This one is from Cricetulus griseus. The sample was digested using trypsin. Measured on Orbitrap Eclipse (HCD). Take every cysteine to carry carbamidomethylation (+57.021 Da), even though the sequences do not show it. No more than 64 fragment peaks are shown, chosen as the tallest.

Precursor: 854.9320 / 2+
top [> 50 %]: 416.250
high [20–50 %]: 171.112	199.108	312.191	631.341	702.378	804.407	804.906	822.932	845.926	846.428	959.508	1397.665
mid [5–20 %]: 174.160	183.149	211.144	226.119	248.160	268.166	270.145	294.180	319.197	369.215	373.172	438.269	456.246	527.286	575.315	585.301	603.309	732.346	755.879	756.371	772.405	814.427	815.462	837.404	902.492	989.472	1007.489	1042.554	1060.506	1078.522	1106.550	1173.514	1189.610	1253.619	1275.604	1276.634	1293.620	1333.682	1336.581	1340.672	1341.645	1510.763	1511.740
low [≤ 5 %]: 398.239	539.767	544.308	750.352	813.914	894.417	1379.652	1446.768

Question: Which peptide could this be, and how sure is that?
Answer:
  TPIGSFM[Oxidation]GSLASQPATK (0.99)

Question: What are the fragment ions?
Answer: 248.160 = y2+ +TK, 319.197 = y3+ +A, 416.250 = y4+ +P, 544.308 = y5+ +Q, 631.341 = y6+ +S, 702.378 = y7+ +A, 815.462 = y8+ +L, 902.492 = y9+ +S, 959.508 = y10+ +G, 1106.550 = y11+ +M[Oxidation], 1253.619 = y12+ +F, 1397.665 = y14+ +GS, 1510.763 = y15+ +I, 755.879 = y15++, 804.407 = y16++ +P, 199.108 = b2+ +TP, 312.191 = b3+ +I, 369.215 = b4+ +G, 456.246 = b5+ +S, 603.309 = b6+ +F, 750.352 = b7+ +M[Oxidation], 1007.489 = b10+ +GSL, 1078.522 = b11+ +A, 1293.620 = b13+ +SQ, 398.239 = y4-H2O+, 527.286 = y5-NH3+, 1042.554 = y11-CH4SO+, 1333.682 = y14-CH4SO+, 1379.652 = y14-H2O+, 772.405 = y16-CH4SO++, 294.180 = b3-H2O+, 585.301 = b6-H2O+, 732.346 = b7-H2O+, 989.472 = b10-H2O+, 1060.506 = b11-H2O+, 1275.604 = b13-H2O+, 171.112 = a2+, 575.315 = a6+, 822.932 = p-CH4SO++, 845.926 = p-H2O++, 183.149 = int. PI-CO, 211.144 = int. PI, 226.119 = int. QP, 268.166 = int. PIG, 270.145 = int. PAT, 804.906 = y16++ 13C, 846.428 = p-H2O++ 13C

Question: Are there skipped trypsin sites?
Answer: Count: 0.

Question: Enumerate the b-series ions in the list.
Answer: b2, b3, b4, b5, b6, b7, b10, b11 and b13.

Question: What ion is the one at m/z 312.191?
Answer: m/z 312.191 is identified as b3+, representing the first 3 residues (TPI), charge 1+.